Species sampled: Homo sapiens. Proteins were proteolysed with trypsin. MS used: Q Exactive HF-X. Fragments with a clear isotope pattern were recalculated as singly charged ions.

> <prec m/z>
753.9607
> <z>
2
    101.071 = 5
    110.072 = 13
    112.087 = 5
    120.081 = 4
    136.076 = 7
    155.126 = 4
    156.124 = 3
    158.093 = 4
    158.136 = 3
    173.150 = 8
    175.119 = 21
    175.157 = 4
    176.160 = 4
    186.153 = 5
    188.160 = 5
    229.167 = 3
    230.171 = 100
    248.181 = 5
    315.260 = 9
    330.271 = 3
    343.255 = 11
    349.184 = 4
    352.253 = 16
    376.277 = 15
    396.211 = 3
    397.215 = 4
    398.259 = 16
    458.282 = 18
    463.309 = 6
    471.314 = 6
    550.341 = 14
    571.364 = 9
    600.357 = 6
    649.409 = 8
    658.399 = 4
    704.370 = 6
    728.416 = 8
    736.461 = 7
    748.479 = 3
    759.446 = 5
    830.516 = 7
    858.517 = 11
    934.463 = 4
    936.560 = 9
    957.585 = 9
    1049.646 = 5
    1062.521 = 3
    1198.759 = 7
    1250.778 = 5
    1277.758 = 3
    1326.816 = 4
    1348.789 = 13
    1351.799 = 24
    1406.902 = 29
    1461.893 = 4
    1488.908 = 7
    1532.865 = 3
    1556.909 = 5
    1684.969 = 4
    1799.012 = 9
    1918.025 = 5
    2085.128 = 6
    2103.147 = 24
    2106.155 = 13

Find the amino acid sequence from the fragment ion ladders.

The precursor has m/z 753.9607 and charge 2+, which gives a neutral mass of 1505.907 Da.

The y series goes from the C-terminus, and its starting value is water plus a proton (19.018):
y1 376.277: +357.259 = K(+229.16)
y2 463.309: +87.032 = S
y3 550.341: +87.032 = S
y4 649.409: +99.068 = V
y5 748.479: +99.070 = V
y7 936.560: +188.081 = a gap that could be G + M, or S + T
y8 1049.646: +113.086 = L/I
Between the last y ion and the whole peptide (MH+): 457.27 = a gap that could be D + L/I, or E + V, or M + P, or N + N, after taking off the terminal +229.16

The b ladder begins at 1.007 (a proton) and is read from the N-terminus:
b 458.282: +457.275 = a gap that could be D + L/I, or E + V, or M + P, after taking off the terminal +229.16
b 571.364: +113.082 = L/I
b 658.399: +87.035 = S
b 759.446: +101.047 = T
b 858.517: +99.071 = V
b 957.585: +99.068 = V
Last b -> MH+ - H2O (whole peptide): 531.32 = unidentified residues

So far the sequence reads {457.275}LSTVVSSK(tmt), with masses in place of the unread parts. Read L as L or I.

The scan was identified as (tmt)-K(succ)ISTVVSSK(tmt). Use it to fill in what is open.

(tmt)-K(succ) accounts for the 457.275 gap (calc. 457.274).
Total: 1505.907 Da calculated, 1505.907 Da from the precursor.

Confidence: probable
Interpreted peaks: 230.17 intact tag | 376.28 y1+ | 458.28 b1+ | 463.31 y2+ | 550.34 y3+ | 571.36 b2+ | 649.41 y4+ | 658.40 b3+ | 748.48 y5+ | 759.45 b4+ | 830.52 a5+ | 858.52 b5+ | 936.56 y7+ | 957.59 b6+ | 1049.65 y8+